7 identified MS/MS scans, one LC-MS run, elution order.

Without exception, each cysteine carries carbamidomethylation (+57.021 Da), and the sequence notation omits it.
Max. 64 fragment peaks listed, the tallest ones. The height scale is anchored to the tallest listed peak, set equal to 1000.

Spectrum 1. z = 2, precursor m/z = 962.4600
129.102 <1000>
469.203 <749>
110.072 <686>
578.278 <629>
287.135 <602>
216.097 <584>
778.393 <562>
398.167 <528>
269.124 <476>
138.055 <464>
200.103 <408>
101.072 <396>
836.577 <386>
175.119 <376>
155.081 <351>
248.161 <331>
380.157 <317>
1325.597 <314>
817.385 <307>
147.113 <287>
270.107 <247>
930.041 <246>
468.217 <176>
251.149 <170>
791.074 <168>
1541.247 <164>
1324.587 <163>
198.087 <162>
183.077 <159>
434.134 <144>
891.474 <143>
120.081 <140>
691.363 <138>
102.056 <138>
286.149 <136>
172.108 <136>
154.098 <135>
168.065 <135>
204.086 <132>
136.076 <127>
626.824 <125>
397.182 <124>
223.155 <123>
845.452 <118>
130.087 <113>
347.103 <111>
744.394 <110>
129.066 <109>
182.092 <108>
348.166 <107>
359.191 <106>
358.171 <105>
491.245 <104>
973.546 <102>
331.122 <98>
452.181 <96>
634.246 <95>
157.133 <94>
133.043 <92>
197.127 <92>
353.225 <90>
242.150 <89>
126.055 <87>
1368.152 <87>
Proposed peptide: QASQALSGCEISISNETK isolated at M+1 (probable)
Marked peaks:
129.102 <1000> = y(1)-H2O+
469.203 <749> = b(5)-NH3+
110.072 <686> = ?
578.278 <629> = y(5)+
287.135 <602> = b(3)+
216.097 <584> = int SQ
778.393 <562> = y(7)+
398.167 <528> = b(4)-NH3+
269.124 <476> = b(3)-H2O+
138.055 <464> = ?
200.103 <408> = b(2)+
101.072 <396> = a(1)+
836.577 <386> = ?
175.119 <376> = ?
155.081 <351> = ?
248.161 <331> = y(2)+
380.157 <317> = ?
1325.597 <314> = ?
817.385 <307> = ?
147.113 <287> = y(1)+
270.107 <247> = b(3)-NH3+
930.041 <246> = ?
468.217 <176> = b(5)-H2O+
251.149 <170> = ?
791.074 <168> = ?
1541.247 <164> = ?
1324.587 <163> = ?
198.087 <162> = int SQ-H2O
183.077 <159> = b(2)-NH3+
434.134 <144> = int SGCE
891.474 <143> = y(8)+
120.081 <140> = ?
691.363 <138> = y(6)+
102.056 <138> = imm. E
286.149 <136> = ?
172.108 <136> = a(2)+
154.098 <135> = ?
168.065 <135> = ?
204.086 <132> = ?
136.076 <127> = ?
626.824 <125> = ?
397.182 <124> = b(4)-H2O+
223.155 <123> = ?
845.452 <118> = ?
130.087 <113> = y(1)-NH3+
347.103 <111> = int GCE
744.394 <110> = ?
129.066 <109> = ?
182.092 <108> = b(2)-H2O+
348.166 <107> = ?
359.191 <106> = y(3)-H2O+
358.171 <105> = int ASQA
491.245 <104> = y(4)+
973.546 <102> = ?
331.122 <98> = int SNE
452.181 <96> = ?
634.246 <95> = ?
157.133 <94> = ?
133.043 <92> = imm. C(cam)
197.127 <92> = ?
353.225 <90> = ?
242.150 <89> = ?
126.055 <87> = ?
1368.152 <87> = ?

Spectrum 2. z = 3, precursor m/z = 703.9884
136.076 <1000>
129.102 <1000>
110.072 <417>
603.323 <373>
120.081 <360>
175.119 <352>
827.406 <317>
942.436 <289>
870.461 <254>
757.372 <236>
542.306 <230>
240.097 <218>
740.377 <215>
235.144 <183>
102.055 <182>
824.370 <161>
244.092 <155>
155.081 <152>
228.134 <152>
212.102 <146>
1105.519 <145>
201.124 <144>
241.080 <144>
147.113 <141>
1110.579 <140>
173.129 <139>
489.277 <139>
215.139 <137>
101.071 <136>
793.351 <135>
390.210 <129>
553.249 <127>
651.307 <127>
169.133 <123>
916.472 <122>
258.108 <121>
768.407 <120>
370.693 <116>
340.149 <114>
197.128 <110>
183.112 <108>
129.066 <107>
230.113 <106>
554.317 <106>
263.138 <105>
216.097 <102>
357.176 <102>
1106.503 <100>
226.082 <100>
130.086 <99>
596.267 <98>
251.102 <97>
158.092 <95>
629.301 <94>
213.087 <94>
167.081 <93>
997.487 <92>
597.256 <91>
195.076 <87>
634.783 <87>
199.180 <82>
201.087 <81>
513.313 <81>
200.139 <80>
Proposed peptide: QELNELDYYDSHNVNTR (confident)
Marked peaks:
136.076 <1000> = imm. Y
129.102 <1000> = ?
110.072 <417> = imm. H
603.323 <373> = y(5)+
120.081 <360> = ?
175.119 <352> = y(1)+
827.406 <317> = y(7)+
942.436 <289> = y(8)+
870.461 <254> = ?
757.372 <236> = ?
542.306 <230> = ?
240.097 <218> = b(2)-H2O+
740.377 <215> = y(6)+
235.144 <183> = ?
102.055 <182> = imm. E
824.370 <161> = b(7)-H2O+
244.092 <155> = int NE
155.081 <152> = ?
228.134 <152> = int LN
212.102 <146> = ?
1105.519 <145> = y(9)+
201.124 <144> = ?
241.080 <144> = b(2)-NH3+
147.113 <141> = ?
1110.579 <140> = ?
173.129 <139> = ?
489.277 <139> = y(4)+
215.139 <137> = ?
101.071 <136> = a(1)+
793.351 <135> = ?
390.210 <129> = y(3)+
553.249 <127> = y(9)++
651.307 <127> = ?
169.133 <123> = ?
916.472 <122> = ?
258.108 <121> = b(2)+
768.407 <120> = ?
370.693 <116> = y(6)++
340.149 <114> = ?
197.128 <110> = ?
183.112 <108> = ?
129.066 <107> = ?
230.113 <106> = a(2)+
554.317 <106> = ?
263.138 <105> = ?
216.097 <102> = int NT
357.176 <102> = int ELN
1106.503 <100> = ?
226.082 <100> = int NE-H2O
130.086 <99> = ?
596.267 <98> = b(5)-H2O+
251.102 <97> = ?
158.092 <95> = y(1)-NH3+
629.301 <94> = ?
213.087 <94> = ?
167.081 <93> = ?
997.487 <92> = ?
597.256 <91> = b(5)-NH3+
195.076 <87> = ?
634.783 <87> = y(10)++
199.180 <82> = ?
201.087 <81> = ?
513.313 <81> = ?
200.139 <80> = int LN-CO

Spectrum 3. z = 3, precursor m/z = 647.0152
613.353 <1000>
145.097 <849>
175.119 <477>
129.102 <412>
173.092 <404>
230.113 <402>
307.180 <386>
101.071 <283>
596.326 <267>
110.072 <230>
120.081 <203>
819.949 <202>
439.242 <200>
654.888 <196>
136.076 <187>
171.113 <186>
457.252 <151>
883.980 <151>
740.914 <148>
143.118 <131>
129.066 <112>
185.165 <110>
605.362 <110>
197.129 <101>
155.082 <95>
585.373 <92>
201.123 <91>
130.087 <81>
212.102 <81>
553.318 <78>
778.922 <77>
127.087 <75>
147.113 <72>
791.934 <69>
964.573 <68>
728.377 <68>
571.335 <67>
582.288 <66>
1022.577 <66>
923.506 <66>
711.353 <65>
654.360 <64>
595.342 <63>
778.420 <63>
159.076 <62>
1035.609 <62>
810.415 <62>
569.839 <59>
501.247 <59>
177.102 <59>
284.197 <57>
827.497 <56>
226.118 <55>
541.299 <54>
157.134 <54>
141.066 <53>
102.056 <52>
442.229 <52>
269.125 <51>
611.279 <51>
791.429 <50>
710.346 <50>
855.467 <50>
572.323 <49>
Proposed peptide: TAGAGTGDVAVVIVDPQGRR (confident)
Marked peaks:
613.353 <1000> = y(5)+
145.097 <849> = a(2)+
175.119 <477> = y(1)+
129.102 <412> = ?
173.092 <404> = b(2)+
230.113 <402> = b(3)+
307.180 <386> = y(5)++
101.071 <283> = imm. Q
596.326 <267> = y(5)-NH3+
110.072 <230> = ?
120.081 <203> = ?
819.949 <202> = y(16)++
439.242 <200> = int PQGR
654.888 <196> = y(12)++
136.076 <187> = ?
171.113 <186> = int VA
457.252 <151> = ?
883.980 <151> = y(18)++
740.914 <148> = y(14)++
143.118 <131> = int VA-CO
129.066 <112> = int AG
185.165 <110> = ?
605.362 <110> = y(11)++
197.129 <101> = ?
155.082 <95> = b(2)-H2O+
585.373 <92> = ?
201.123 <91> = ?
130.087 <81> = ?
212.102 <81> = b(3)-H2O+
553.318 <78> = ?
778.922 <77> = ?
127.087 <75> = ?
147.113 <72> = ?
791.934 <69> = ?
964.573 <68> = ?
728.377 <68> = y(6)+
571.335 <67> = ?
582.288 <66> = ?
1022.577 <66> = y(9)-NH3+
923.506 <66> = y(8)-NH3+
711.353 <65> = y(6)-NH3+
654.360 <64> = ?
595.342 <63> = ?
778.420 <63> = ?
159.076 <62> = int GT
1035.609 <62> = ?
810.415 <62> = y(7)-NH3+
569.839 <59> = y(10)++
501.247 <59> = ?
177.102 <59> = ?
284.197 <57> = ?
827.497 <56> = ?
226.118 <55> = int PQ
541.299 <54> = ?
157.134 <54> = ?
141.066 <53> = int GT-H2O
102.056 <52> = ?
442.229 <52> = ?
269.125 <51> = ?
611.279 <51> = ?
791.429 <50> = ?
710.346 <50> = ?
855.467 <50> = y(17)++
572.323 <49> = ?

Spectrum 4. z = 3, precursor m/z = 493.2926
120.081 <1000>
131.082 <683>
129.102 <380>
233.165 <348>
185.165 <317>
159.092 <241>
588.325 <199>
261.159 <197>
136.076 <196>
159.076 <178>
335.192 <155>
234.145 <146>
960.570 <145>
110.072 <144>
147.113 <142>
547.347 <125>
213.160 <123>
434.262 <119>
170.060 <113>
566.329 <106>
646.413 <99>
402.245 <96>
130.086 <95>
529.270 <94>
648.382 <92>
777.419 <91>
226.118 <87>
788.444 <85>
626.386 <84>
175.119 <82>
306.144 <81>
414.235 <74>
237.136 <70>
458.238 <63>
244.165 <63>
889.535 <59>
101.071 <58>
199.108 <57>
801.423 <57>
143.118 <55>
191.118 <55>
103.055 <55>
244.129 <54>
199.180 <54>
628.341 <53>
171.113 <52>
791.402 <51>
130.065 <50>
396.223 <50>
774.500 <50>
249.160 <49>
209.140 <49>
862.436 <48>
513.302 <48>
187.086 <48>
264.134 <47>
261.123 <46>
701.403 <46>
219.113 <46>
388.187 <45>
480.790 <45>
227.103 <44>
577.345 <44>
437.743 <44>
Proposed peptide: SAFLVADKVIVTSK (confident)
Marked peaks:
120.081 <1000> = imm. F
131.082 <683> = a(2)+
129.102 <380> = y(1)-H2O+
233.165 <348> = int FL-CO
185.165 <317> = int LV-CO
159.092 <241> = ?
588.325 <199> = ?
261.159 <197> = int FL
136.076 <196> = ?
159.076 <178> = b(2)+
335.192 <155> = y(3)+
234.145 <146> = y(2)+
960.570 <145> = y(9)+
110.072 <144> = ?
147.113 <142> = y(1)+
547.347 <125> = y(5)+
213.160 <123> = int LV
434.262 <119> = y(4)+
170.060 <113> = ?
566.329 <106> = ?
646.413 <99> = y(6)+
402.245 <96> = ?
130.086 <95> = y(1)-NH3+
529.270 <94> = ?
648.382 <92> = ?
777.419 <91> = ?
226.118 <87> = ?
788.444 <85> = ?
626.386 <84> = ?
175.119 <82> = ?
306.144 <81> = b(3)+
414.235 <74> = int VADK
237.136 <70> = ?
458.238 <63> = ?
244.165 <63> = ?
889.535 <59> = y(8)+
101.071 <58> = ?
199.108 <57> = ?
801.423 <57> = ?
143.118 <55> = int VA-CO
191.118 <55> = int AF-CO
103.055 <55> = ?
244.129 <54> = int DK
199.180 <54> = ?
628.341 <53> = ?
171.113 <52> = int VA
791.402 <51> = ?
130.065 <50> = ?
396.223 <50> = ?
774.500 <50> = y(7)+
249.160 <49> = ?
209.140 <49> = ?
862.436 <48> = ?
513.302 <48> = ?
187.086 <48> = ?
264.134 <47> = ?
261.123 <46> = ?
701.403 <46> = ?
219.113 <46> = int AF
388.187 <45> = ?
480.790 <45> = y(9)++
227.103 <44> = ?
577.345 <44> = ?
437.743 <44> = ?

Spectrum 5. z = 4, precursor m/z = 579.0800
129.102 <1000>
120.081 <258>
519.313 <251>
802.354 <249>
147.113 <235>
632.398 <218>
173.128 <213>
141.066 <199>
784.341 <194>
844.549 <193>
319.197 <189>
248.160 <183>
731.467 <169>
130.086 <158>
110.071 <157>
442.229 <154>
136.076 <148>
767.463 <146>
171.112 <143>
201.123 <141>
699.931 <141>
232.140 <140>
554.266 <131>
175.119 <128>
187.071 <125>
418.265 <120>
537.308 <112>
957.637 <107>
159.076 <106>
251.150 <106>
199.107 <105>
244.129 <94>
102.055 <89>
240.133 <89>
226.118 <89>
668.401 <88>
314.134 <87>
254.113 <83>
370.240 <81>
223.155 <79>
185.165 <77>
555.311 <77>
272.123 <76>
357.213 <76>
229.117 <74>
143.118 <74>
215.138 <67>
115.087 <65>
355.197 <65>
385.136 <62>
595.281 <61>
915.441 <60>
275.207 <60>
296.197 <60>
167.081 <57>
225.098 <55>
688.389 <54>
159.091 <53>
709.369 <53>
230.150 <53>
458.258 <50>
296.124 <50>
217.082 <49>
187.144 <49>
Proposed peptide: ADSEKPSSIPTDKLLVITVATK (confident)
Marked peaks:
129.102 <1000> = y(1)-H2O+
120.081 <258> = ?
519.313 <251> = y(5)+
802.354 <249> = b(8)+
147.113 <235> = y(1)+
632.398 <218> = y(6)+
173.128 <213> = ?
141.066 <199> = ?
784.341 <194> = b(8)-H2O+
844.549 <193> = y(8)+
319.197 <189> = y(3)+
248.160 <183> = y(2)+
731.467 <169> = y(7)+
130.086 <158> = y(1)-NH3+
110.071 <157> = ?
442.229 <154> = int SEKP
136.076 <148> = ?
767.463 <146> = ?
171.112 <143> = ?
201.123 <141> = y(4)-NH3++
699.931 <141> = y(13)++
232.140 <140> = ?
554.266 <131> = ?
175.119 <128> = ?
187.071 <125> = b(2)+
418.265 <120> = y(4)+
537.308 <112> = ?
957.637 <107> = y(9)+
159.076 <106> = a(2)+
251.150 <106> = ?
199.107 <105> = ?
244.129 <94> = ?
102.055 <89> = imm. E
240.133 <89> = ?
226.118 <89> = ?
668.401 <88> = int PTDKLL
314.134 <87> = int PTD
254.113 <83> = int PSS-H2O
370.240 <81> = ?
223.155 <79> = ?
185.165 <77> = ?
555.311 <77> = int PTDKL
272.123 <76> = int PSS
357.213 <76> = int DKL
229.117 <74> = ?
143.118 <74> = ?
215.138 <67> = ?
115.087 <65> = ?
355.197 <65> = int EKP
385.136 <62> = b(4)-H2O+
595.281 <61> = ?
915.441 <60> = b(9)+
275.207 <60> = ?
296.197 <60> = ?
167.081 <57> = ?
225.098 <55> = ?
688.389 <54> = ?
159.091 <53> = ?
709.369 <53> = ?
230.150 <53> = y(2)-H2O+
458.258 <50> = int TDKL
296.124 <50> = int PTD-H2O
217.082 <49> = ?
187.144 <49> = ?

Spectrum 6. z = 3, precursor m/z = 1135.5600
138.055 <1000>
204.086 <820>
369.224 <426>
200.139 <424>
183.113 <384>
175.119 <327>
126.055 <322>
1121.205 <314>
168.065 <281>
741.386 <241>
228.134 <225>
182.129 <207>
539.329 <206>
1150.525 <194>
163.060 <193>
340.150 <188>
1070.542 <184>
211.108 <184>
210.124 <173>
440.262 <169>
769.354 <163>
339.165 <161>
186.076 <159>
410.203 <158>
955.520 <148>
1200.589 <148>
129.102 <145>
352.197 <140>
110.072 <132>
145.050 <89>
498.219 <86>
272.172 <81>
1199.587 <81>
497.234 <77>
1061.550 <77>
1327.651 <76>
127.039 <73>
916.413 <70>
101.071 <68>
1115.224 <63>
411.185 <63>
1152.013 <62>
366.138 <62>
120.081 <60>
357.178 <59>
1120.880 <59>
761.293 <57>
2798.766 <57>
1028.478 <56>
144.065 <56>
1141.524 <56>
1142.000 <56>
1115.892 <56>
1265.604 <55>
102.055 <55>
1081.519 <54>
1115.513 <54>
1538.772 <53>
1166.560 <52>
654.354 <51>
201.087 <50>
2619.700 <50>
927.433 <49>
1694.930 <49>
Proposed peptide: QVEASPSTSSAHTPSQIASPLQEDTLSDVAPPR isolated at M+1 (probable)
Marked peaks:
138.055 <1000> = ?
204.086 <820> = ?
369.224 <426> = y(3)+
200.139 <424> = a(2)+
183.113 <384> = ?
175.119 <327> = y(1)+
126.055 <322> = ?
1121.205 <314> = ?
168.065 <281> = ?
741.386 <241> = y(7)+
228.134 <225> = b(2)+
182.129 <207> = ?
539.329 <206> = y(5)+
1150.525 <194> = ?
163.060 <193> = ?
340.150 <188> = b(3)-NH3+
1070.542 <184> = y(10)+
211.108 <184> = b(2)-NH3+
210.124 <173> = b(2)-H2O+
440.262 <169> = y(4)+
769.354 <163> = ?
339.165 <161> = b(3)-H2O+
186.076 <159> = ?
410.203 <158> = b(4)-H2O+
955.520 <148> = y(9)+
1200.589 <148> = y(11)+ M+1
129.102 <145> = ?
352.197 <140> = y(3)-NH3+
110.072 <132> = imm. H
145.050 <89> = ?
498.219 <86> = b(5)-NH3+
272.172 <81> = y(2)+
1199.587 <81> = y(11)+
497.234 <77> = b(5)-H2O+
1061.550 <77> = ?
1327.651 <76> = y(12)+
127.039 <73> = ?
916.413 <70> = ?
101.071 <68> = a(1)+
1115.224 <63> = ?
411.185 <63> = b(4)-NH3+
1152.013 <62> = ?
366.138 <62> = ?
120.081 <60> = ?
357.178 <59> = b(3)+
1120.880 <59> = ?
761.293 <57> = ?
2798.766 <57> = ?
1028.478 <56> = ?
144.065 <56> = ?
1141.524 <56> = ?
1142.000 <56> = ?
1115.892 <56> = ?
1265.604 <55> = ?
102.055 <55> = imm. E
1081.519 <54> = ?
1115.513 <54> = ?
1538.772 <53> = ?
1166.560 <52> = ?
654.354 <51> = y(6)+
201.087 <50> = int EA
2619.700 <50> = ?
927.433 <49> = ?
1694.930 <49> = ?

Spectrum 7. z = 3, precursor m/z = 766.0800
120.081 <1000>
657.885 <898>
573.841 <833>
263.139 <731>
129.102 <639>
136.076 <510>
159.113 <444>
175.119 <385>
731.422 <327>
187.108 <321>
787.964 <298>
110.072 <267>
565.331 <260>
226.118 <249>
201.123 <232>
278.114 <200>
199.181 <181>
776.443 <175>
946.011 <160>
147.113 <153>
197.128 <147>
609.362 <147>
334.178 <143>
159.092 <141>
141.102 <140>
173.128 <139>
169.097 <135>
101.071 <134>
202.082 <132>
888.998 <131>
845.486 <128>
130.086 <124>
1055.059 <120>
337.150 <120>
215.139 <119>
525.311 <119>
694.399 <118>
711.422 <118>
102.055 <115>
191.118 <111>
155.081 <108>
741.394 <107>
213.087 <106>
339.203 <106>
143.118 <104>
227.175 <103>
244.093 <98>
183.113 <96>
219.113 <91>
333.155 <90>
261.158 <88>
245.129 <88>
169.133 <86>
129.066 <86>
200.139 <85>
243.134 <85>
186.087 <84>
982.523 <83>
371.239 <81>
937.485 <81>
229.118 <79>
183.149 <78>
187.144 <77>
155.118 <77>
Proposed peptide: SVFANSDLFPAPPQIPSRPVR isolated at M+1 (probable)
Marked peaks:
120.081 <1000> = imm. F
657.885 <898> = y(12)++
573.841 <833> = y(10)++
263.139 <731> = ?
129.102 <639> = ?
136.076 <510> = ?
159.113 <444> = a(2)+
175.119 <385> = y(1)+
731.422 <327> = y(13)++
187.108 <321> = b(2)+
787.964 <298> = y(14)++
110.072 <267> = ?
565.331 <260> = y(10)-NH3++
226.118 <249> = int PQ
201.123 <232> = int DL-CO
278.114 <200> = ?
199.181 <181> = ?
776.443 <175> = ?
946.011 <160> = y(17)++
147.113 <153> = ?
197.128 <147> = int PV
609.362 <147> = y(11)++
334.178 <143> = b(3)+
159.092 <141> = ?
141.102 <140> = ?
173.128 <139> = ?
169.097 <135> = b(2)-H2O+
101.071 <134> = imm. Q
202.082 <132> = int NS
888.998 <131> = y(16)++
845.486 <128> = y(15)++
130.086 <124> = ?
1055.059 <120> = y(19)++
337.150 <120> = ?
215.139 <119> = ?
525.311 <119> = y(9)++
694.399 <118> = y(6)-NH3+
711.422 <118> = y(6)+
102.055 <115> = ?
191.118 <111> = int FA-CO
155.081 <108> = ?
741.394 <107> = ?
213.087 <106> = ?
339.203 <106> = int PQI
143.118 <104> = ?
227.175 <103> = ?
244.093 <98> = ?
183.113 <96> = ?
219.113 <91> = int FA
333.155 <90> = int FAN
261.158 <88> = int LF
245.129 <88> = int FP
169.133 <86> = int PV-CO
129.066 <86> = ?
200.139 <85> = ?
243.134 <85> = ?
186.087 <84> = int AN
982.523 <83> = ?
371.239 <81> = y(3)+
937.485 <81> = y(17)-NH3++
229.118 <79> = int DL
183.149 <78> = ?
187.144 <77> = ?
155.118 <77> = ?

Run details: The biological material was derived from Homo sapiens. Fragmentation by HCD.